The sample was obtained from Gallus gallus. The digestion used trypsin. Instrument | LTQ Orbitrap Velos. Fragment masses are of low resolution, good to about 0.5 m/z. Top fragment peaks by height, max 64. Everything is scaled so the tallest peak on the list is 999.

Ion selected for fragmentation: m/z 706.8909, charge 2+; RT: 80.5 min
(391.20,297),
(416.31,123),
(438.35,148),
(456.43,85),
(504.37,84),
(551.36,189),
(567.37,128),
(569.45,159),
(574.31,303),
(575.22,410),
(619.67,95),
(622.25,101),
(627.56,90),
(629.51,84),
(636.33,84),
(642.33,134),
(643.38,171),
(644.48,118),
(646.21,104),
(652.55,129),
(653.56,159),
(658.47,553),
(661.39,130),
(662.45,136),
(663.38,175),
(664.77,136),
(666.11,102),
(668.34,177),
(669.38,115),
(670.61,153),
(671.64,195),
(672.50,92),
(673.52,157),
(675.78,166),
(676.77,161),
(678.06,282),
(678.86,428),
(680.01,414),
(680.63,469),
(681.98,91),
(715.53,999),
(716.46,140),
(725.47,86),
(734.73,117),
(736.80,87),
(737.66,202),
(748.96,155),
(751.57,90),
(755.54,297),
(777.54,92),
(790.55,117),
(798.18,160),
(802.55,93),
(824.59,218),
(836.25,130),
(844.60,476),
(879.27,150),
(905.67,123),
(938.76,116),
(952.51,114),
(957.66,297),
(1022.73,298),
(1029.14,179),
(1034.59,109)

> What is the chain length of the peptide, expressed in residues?
Length: 14 residues.

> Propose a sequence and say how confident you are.
1. GTILALEGPGISER (very high, 99%)

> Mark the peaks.
ion	m/z
y3	391.20
b5-H2O	438.35
b5	456.43
y4	504.37
b6	569.45
y6	658.47
y13²⁺	678.86
y7	715.53
y7 isotope	716.46
b8	755.54
y8	844.60
y9	957.66
b11	1022.73

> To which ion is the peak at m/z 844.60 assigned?
m/z 844.60 corresponds to y8, i.e. the last 8 residues (EGPGISER), charge 1+.

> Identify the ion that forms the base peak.
Peak at m/z 715.53, assigned y7: the last 7 residues (GPGISER), charge 1+.